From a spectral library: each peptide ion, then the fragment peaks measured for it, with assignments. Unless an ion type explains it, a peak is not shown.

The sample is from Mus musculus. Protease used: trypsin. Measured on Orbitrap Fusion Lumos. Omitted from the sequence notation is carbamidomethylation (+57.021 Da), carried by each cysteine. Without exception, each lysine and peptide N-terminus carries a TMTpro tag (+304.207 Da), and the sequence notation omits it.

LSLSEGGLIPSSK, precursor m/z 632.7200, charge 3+
102.0554;16 imm E
157.0979;9 int PS-CO
167.0821;5 int PS-H2O
185.0935;8 int PS
274.1045;5 int SEG
305.2155;21 whole tag
361.7231;19 y4²⁺
390.3066;7 a1
418.3008;28 b1
451.3199;28 y1
487.3262;7 b2-H2O
505.3327;13 b2
538.3533;26 y2
600.4065;8 b3-H2O
607.3700;4 y3-H2O
618.4182;22 b3
625.3873;34 y3
687.4413;10 b4-H2O
705.4565;19 b4
722.4398;89 y4
834.4875;16 b5
891.5159;12 b6
920.5378;6 a7
948.5370;100 b7
1033.6244;13 a8
1061.6157;22 b8
1062.6422;6 y8
Certainty: 99%

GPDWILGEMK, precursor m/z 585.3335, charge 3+
102.0551;4 imm E
104.0535;5 imm M
159.0764;5 int GE-CO
159.0918;37 imm W
171.1125;9 int LG
187.0704;4 int GE
300.1557;5 int LGE
305.2157;14 whole tag
362.2358;17 b1
574.3187;100 b3
582.3615;27 y2
711.4016;5 y3
732.4029;22 a4
760.3972;83 b4
768.4324;24 y4
845.4885;5 a5
873.4883;17 b5
881.5084;5 y5
Certainty: 99%

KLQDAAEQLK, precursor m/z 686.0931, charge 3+
101.0716;23 imm Q
305.2156;75 whole tag
451.3224;100 y1
489.8356;14 b3²⁺
547.3497;52 b4²⁺
564.4087;25 y2
582.8707;25 b5²⁺
618.3906;20 b6²⁺
682.9078;19 b7²⁺
692.4666;20 y3
737.5206;12 b1
746.9415;26 b8²⁺
821.5184;12 y4
963.5848;20 y6
1093.6962;12 b4
Certainty: 99%

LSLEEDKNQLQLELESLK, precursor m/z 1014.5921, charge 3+
305.2154;76 whole tag
390.3060;39 a1
418.3008;100 b1
451.3234;78 y1
505.3333;28 b2
564.4081;21 y2
618.4177;13 b3
651.4399;44 y3
747.4581;12 b4
769.4397;23 b8²⁺
780.4874;33 y4
833.4738;18 b9²⁺
833.9756;21 b9²⁺ iso1
876.5104;39 b5
893.5620;26 y5
954.0474;12 b11²⁺
954.5460;23 b11²⁺ iso1
991.5340;27 b6
1022.6115;14 y6
1135.7008;13 y7
Certainty: 99%

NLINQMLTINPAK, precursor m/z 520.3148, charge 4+
101.0715;6 imm Q
104.0535;21 imm M
141.1032;8 int PA-CO
169.0982;5 int PA
187.1450;12 int LT-CO
212.1040;5 int NP
215.1386;5 int LT
228.1359;9 int IN
243.1105;23 int NQ
305.2137;21 whole tag
310.2106;18 y3²⁺
374.1501;8 int NQM
419.2586;70 b1
451.3216;98 y1
504.3503;29 a2
522.3591;26 y2
532.3436;100 b2
619.4137;52 y3
645.4308;27 b3
733.4627;8 y4
759.4700;11 b4
887.5244;10 b5
Certainty: 99%

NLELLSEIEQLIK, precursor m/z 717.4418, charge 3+
101.0714;8 imm Q
102.0554;18 imm E
189.0890;3 int SE-CO
199.0728;6 int SE-H2O
215.1400;5 int LE-CO
217.0824;10 int SE
240.0986;9 int EQ-H2O
242.1514;4 int QL
243.1359;11 int LE
258.1097;8 int EQ
305.2162;6 whole tag
312.1594;4 int LSE-H2O
330.1663;7 int LSE
371.1960;5 int IEQ
419.2580;13 b1
451.3218;76 y1
532.3429;18 b2
564.4060;75 y2
633.3894;4 a3
661.3865;100 b3
677.4917;19 y3
746.4756;7 a4
774.4708;100 b4
805.5562;9 y4
859.5632;4 a5
887.5564;31 b5
934.5988;5 y5
956.5805;19 b6-H2O
974.5887;13 b6
1085.6249;12 b7-H2O
1103.6276;27 b7
1216.7103;4 b8
Certainty: 99%